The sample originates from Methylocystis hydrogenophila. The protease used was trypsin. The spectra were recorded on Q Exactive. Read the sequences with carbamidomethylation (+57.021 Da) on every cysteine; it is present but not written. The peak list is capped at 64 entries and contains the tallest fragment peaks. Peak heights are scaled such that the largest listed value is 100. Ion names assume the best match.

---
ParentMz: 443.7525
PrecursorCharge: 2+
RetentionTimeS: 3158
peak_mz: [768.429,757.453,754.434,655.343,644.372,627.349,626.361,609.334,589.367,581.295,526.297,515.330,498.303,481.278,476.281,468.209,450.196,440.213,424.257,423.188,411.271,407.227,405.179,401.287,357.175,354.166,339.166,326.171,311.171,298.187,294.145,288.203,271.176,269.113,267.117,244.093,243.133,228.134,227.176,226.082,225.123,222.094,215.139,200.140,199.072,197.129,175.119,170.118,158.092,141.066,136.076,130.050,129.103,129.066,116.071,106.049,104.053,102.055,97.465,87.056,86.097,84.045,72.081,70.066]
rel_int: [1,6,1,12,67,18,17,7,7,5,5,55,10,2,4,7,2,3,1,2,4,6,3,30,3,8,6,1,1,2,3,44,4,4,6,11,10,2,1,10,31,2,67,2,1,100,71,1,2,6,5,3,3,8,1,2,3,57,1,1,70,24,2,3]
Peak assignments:
- y1, 175.119
- y2, 288.203
- y3, 401.287
- y4, 515.330
- y5, 644.372
- y6, 757.453
- b2, 243.133
- y1-NH3, 158.092
- y2-NH3, 271.176
- y4-NH3, 498.303
- y5-H2O, 626.361
- y5-NH3, 627.349
- b2-H2O, 225.123
- b3-H2O, 354.166
- b4-H2O, 468.209
- b5-H2O, 581.295
- a1, 102.055
- a2, 215.139
- internal NL-CO, 200.140
- internal EN-H2O, 226.082
- internal LI, 227.176
- internal NL, 228.134
- internal EN, 244.093
- internal LEN-H2O, 339.166
- internal LEN, 357.175
- imm E-H2O, 84.045
- imm L/I, 86.097
- imm N, 87.056
Best match: ELENLIR (99%)
Elemental formula: C38H67N11O13; Calculated monoisotopic mass: 885.4920 Da; Error: -1.7 ppm; Share of listed intensity explained: 74%; Precursor neutral mass: 885.490 Da